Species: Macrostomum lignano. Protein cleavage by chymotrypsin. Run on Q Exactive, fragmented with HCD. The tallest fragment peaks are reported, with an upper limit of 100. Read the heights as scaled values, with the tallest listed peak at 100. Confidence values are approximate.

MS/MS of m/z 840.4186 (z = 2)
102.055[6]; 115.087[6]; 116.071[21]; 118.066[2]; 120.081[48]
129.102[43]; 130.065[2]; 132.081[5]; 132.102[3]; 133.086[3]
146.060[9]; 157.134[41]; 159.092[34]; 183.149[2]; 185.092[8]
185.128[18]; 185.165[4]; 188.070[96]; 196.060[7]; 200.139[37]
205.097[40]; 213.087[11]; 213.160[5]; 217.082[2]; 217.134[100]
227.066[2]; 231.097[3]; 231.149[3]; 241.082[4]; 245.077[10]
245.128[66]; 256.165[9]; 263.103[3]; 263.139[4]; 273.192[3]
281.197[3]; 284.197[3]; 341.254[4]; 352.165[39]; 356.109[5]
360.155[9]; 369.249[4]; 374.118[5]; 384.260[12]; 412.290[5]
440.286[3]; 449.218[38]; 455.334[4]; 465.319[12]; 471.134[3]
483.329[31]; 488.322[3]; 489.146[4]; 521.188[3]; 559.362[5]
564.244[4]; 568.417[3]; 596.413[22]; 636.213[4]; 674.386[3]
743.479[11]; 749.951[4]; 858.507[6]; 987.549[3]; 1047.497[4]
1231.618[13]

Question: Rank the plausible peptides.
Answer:
* AIAKVLFDEEDPFW	very high, 99%

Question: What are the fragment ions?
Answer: 205.097 is y1 +W, 352.165 is y2 +F, 449.218 is y3 +P, 564.244 is y4 +D, 185.128 is b2 +AI, 256.165 is b3 +A, 384.260 is b4 +K, 483.329 is b5 +V, 596.413 is b6 +L, 743.479 is b7 +F, 858.507 is b8 +D, 987.549 is b9 +E, 1231.618 is b11 +ED, 465.319 is b5-H2O, 157.134 is a2, 455.334 is a5, 568.417 is a6, 185.092 is int. DP-CO, 185.165 is int. VL-CO, 200.139 is int. AK, 213.087 is int. DP, 213.160 is int. VL, 217.082 is int. DE-CO, 217.134 is int. PF-CO, 227.066 is int. DE-H2O, 245.077 is int. DE, 245.128 is int. PF, 263.103 is int. FD, 341.254 is int. KVL, 356.109 is int. DEE-H2O, 360.155 is int. DPF, 374.118 is int. DEE, 412.290 is int. IAKV, 488.322 is int. KVLF, 489.146 is int. DEED, 521.188 is int. FDEE, 102.055 is immonium E, 120.081 is immonium F, 159.092 is immonium W

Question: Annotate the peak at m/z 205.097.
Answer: Ion y1 is the peak at m/z 205.097: the last residue (W), charge 1+.

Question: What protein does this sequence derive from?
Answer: VWFD domain-containing protein (A0A1I8H5S9), residues 514 to 527 (not unique: other genes encoding it, 3).

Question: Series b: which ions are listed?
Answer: b2, b3, b4, b5, b6, b7, b8, b9 and b11.